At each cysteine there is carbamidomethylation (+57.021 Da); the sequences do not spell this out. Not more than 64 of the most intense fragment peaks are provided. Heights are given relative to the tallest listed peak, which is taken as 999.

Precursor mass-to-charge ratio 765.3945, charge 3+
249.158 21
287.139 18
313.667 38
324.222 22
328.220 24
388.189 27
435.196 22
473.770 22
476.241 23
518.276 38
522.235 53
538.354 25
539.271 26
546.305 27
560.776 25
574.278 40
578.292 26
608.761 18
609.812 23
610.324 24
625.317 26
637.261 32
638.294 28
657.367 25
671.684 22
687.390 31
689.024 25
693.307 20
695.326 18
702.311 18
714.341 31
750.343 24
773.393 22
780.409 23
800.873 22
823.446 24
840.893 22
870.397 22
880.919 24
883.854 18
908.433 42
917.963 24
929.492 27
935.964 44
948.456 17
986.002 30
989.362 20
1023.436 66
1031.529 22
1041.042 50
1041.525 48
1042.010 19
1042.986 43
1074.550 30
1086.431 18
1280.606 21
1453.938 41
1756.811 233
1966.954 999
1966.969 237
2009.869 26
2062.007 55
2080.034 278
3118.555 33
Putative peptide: TLLPIPEHLGSLDGTLDSMER (confidence 90%)
PTMs: none | Theoretical neutral mass: 2293.1624 Da | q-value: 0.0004 | From protein: Dynein axonemal heavy chain 17 (Dnah17, Q69Z23) | Protein positions: 157-177 | Observed mass: 2293.162 Da | Residues whose order the peaks leave open: T1-L2, P4-I5, P6-L12, D13-T15, M19-R21
Identified fragments:
ion	m/z
y2-NH3	287.139
b3	328.220
y3	435.196
y4	522.235
b5	538.354
y5	637.261
y6	750.343
y16-NH3²⁺	870.397
y9	1023.436
y19-H2O²⁺	1031.529
y16	1756.811
y18	1966.954
y19-H2O	2062.007
y19	2080.034

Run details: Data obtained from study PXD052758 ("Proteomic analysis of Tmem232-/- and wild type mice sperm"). Sampled organism(s): Mus musculus. Sample conditions: material: sperm from caudal epididymis; time: 8 weeks old; multiplexed genotypes: Tmem232 knockout and wild type. Digestion of the proteins employed trypsin. Instrument = timsTOF Pro. Charge deconvolution was applied to those fragments whose charge was readable.